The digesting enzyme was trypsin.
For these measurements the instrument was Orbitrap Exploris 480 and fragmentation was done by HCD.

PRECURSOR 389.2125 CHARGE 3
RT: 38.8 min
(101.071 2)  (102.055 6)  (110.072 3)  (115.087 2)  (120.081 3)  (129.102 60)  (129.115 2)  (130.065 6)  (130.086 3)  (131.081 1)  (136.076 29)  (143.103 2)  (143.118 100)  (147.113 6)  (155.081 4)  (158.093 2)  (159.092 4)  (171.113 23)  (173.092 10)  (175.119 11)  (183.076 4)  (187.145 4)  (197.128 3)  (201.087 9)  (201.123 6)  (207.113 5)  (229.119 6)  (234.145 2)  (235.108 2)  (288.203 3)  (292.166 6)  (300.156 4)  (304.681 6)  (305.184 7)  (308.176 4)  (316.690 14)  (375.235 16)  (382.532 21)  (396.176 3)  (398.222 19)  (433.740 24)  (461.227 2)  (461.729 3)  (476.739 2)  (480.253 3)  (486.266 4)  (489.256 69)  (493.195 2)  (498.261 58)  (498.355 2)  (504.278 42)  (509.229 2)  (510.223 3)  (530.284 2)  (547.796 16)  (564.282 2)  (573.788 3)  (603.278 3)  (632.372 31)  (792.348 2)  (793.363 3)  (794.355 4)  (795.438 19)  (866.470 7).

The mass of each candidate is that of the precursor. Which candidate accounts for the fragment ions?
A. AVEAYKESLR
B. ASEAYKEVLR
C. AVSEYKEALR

AVEAYKESLR, candidate A. The b and y ion matches total 14 for A, 4 for B and 5 for C.

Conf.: 99%
Peaks accounted for: a2 143.12 | y8-H2O++ 489.26 | y8++ 498.26 | y4 504.28 | y5 632.37 | immonium Y 136.08 | y7++ 433.74 | b2 171.11 | y6++ 398.22 | y6 795.44 | y3 375.24 | y9++ 547.80 | y5++ 316.69 | y1 175.12 | int(EA-CO) 173.09 | int(EA) 201.09 | y7 866.47 | int(VE) 229.12 | int(SL) 201.12 | int(YK) 292.17 | immonium E 102.06 | int(AY-CO) 207.11 | int(EA-H2O) 183.08 | y5-NH3++ 308.18 | b3 300.16 | y4-H2O 486.27 | y2 288.20 | y1-NH3 158.09 | immonium R 129.12 | int(AY) 235.11